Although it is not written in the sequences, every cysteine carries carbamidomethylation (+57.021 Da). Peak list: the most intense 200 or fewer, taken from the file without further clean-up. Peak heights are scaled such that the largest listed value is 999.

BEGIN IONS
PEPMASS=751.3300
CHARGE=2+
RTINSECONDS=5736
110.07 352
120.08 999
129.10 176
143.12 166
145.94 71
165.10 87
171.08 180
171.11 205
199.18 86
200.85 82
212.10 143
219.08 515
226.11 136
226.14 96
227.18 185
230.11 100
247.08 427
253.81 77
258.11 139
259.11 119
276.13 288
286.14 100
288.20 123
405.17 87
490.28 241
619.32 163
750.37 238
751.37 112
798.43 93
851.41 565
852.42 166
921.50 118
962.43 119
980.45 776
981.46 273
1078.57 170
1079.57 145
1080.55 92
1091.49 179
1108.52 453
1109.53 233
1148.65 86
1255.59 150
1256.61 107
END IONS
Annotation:
288.20	y2
490.28	y4
619.32	y5
851.41	y7
980.45	y8
1108.52	y9
1255.59	y10
247.08	b2
1091.49	y9-NH3
219.08	a2
230.11	internal QE-CO
258.11	internal QE
276.13	internal FQ
405.17	internal FQE
120.08	Imm-F
852.42	y7+i
981.46	y8+i
1109.53	y9+i
1256.61	y10+i
Putative peptide: DMFQETMEAMRI
Reliability: 99%
Lower-ranked matches: none found
Mods: none
Molecular formula: C62H100N16O21S3
Precursor error: +2.9 ppm
Intensity explained: 64%
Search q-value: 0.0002
Species: Homo sapiens
Measured neutral mass: 1500.645 Da
Specificity: one end was not made by the enzyme
Order taken from the database: D1-M2, T6-M7, A9-M10, R11-I12

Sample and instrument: Sample: Homo sapiens. Recorded for this sample: material: hemodialysis membrane eluate; clinical group: end stage renal disease; treatment: hemodialysis; extract: chaotropic buffer elution; time: day 9; method: Orbitrap Exploris 480 with FAIMS. Protease used: trypsin. Peptide fragmentation: HCD.